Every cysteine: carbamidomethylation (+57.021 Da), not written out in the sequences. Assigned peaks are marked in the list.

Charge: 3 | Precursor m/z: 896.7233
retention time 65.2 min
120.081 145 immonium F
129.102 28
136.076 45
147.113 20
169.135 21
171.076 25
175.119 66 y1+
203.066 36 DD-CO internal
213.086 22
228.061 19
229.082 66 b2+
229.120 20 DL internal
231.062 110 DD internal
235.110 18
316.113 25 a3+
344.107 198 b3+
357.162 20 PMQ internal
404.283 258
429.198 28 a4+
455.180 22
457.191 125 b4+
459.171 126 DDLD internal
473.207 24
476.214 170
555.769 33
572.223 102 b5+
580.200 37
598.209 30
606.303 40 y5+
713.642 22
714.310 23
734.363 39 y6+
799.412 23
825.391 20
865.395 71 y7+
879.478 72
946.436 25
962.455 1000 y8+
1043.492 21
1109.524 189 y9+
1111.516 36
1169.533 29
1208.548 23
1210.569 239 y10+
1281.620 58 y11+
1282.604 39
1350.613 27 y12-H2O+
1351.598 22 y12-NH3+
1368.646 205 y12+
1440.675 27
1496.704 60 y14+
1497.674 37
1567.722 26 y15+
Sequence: [+42.0106]-ADDLDFETGDAGASATFPMQCSALR, secure, 99%
Molecular formula: C112H170N30O43S2
Precursor mass error: +0.0 ppm
Explained intensity: 72%
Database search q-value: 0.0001
Precursor neutral mass: 2687.148 Da

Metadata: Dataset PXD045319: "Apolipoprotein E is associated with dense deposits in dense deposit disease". Derived from Homo sapiens. Enzyme used for proteolysis: trypsin.